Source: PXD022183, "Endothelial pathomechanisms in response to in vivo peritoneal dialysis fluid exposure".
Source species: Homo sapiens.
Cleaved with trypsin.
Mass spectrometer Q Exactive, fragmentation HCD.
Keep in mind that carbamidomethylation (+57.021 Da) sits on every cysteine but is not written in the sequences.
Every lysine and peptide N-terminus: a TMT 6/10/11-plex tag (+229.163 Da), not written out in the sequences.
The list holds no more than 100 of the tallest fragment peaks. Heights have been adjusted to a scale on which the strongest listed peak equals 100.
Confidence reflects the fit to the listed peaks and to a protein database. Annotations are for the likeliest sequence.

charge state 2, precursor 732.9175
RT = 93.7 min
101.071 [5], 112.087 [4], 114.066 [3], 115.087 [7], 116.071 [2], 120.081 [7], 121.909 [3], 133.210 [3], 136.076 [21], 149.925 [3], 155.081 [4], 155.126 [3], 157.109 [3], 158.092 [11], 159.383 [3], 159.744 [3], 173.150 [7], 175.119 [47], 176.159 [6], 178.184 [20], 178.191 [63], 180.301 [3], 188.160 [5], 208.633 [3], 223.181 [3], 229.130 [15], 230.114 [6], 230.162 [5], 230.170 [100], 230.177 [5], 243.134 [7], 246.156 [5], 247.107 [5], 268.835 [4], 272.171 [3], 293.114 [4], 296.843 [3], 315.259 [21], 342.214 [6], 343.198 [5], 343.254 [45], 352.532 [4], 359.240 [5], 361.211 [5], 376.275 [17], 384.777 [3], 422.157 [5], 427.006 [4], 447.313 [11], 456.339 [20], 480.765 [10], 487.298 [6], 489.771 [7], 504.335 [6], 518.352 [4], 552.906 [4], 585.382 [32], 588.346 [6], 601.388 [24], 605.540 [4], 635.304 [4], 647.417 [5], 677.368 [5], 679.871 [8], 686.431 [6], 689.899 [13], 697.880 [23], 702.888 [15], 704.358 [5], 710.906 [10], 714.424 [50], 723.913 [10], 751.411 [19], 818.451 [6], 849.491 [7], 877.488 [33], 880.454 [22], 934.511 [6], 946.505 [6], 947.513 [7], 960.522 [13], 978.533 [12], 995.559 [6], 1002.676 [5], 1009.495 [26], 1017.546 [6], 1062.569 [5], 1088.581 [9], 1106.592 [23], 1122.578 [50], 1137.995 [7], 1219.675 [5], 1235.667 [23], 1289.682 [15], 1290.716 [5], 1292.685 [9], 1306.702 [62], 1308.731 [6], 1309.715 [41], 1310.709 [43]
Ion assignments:
mz,ion
175.119,y1
246.156,y2
359.240,y3
487.298,y4
588.346,y5
751.411,y6
880.454,y7
1009.495,y8
1122.578,y9
343.254,b1
456.339,b2
585.382,b3
714.424,b4
877.488,b5
978.533,b6
1106.592,b7
1219.675,b8
1290.716,b9
157.109,y1-H2O
158.092,y1-NH3
229.130,y2-NH3
342.214,y3-NH3
960.522,b6-H2O
1088.581,b7-H2O
315.259,a1
686.431,a4
849.491,a5
723.913,precursor-H2O^2+
230.114,internal TQ
243.134,internal LE
293.114,internal EY
343.198,internal TQL
422.157,internal EEY
101.071,Imm-Q
112.087,Imm-R-NH3
136.076,Imm-Y
230.170,whole tag
Likeliest peptide: LLEEYTQLAR
Probability correct: 99%
Molecular formula: C63[13C]4H110N15[15N]O20
Theoretical neutral mass: 1463.8187 Da
Precursor error: +1.2 ppm
Share of listed intensity explained: 52%
Cleavages seen: 9 of 9
Precursor neutral mass: 1463.820 Da